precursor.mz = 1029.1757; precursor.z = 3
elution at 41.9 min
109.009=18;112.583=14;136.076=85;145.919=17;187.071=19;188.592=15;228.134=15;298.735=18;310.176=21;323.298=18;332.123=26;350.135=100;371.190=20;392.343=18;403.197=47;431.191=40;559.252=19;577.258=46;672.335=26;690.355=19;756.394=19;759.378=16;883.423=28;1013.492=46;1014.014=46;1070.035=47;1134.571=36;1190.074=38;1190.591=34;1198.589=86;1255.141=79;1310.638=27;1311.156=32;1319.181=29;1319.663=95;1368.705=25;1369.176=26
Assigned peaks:
m/z 136.076: immonium Y
m/z 187.071: b2
m/z 228.134: internal-VQ
m/z 310.176: y2
m/z 332.123: b3-18
m/z 350.135: b3
m/z 371.190: internal-IQE
m/z 431.191: b4-18
m/z 559.252: b5-18
m/z 577.258: b5
m/z 672.335: b6-18
m/z 690.355: b6
m/z 756.394: y6
m/z 759.378: y13-18^2
m/z 883.423: y15^2
m/z 1013.492: y17^2
m/z 1070.035: y18^2
m/z 1134.571: y19^2
m/z 1190.074: y20-17^2
m/z 1190.591: b10-17
m/z 1198.589: y20^2
m/z 1255.141: y21^2
m/z 1310.638: y22-17^2
m/z 1319.181: y22^2
m/z 1368.705: y23^2
Putative peptide: EGYVQIQEIFLETAANEKEHAEVFYK
Confidence in the match: 90%
Modified residues: none; Formula: C141H209N33O45; Intensity explained: 72%; Bonds covered: 11 of 25; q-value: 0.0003; From protein: Rubrerythrin family protein (CPZ25_016520, A0A4P9CB56)

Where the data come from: Species: Eubacterium maltosivorans. Conditions of this sample: material: cells; medium: basal medium with 2.5 g/L peptone and 2.5 g/L yeast extract; treatment: carnitine; dose: 20 mM; time: late exponential phase. The peptides come from proteins digested with trypsin. The peptide ions were fragmented by HCD; the mass spectrometer was Orbitrap Exploris 480.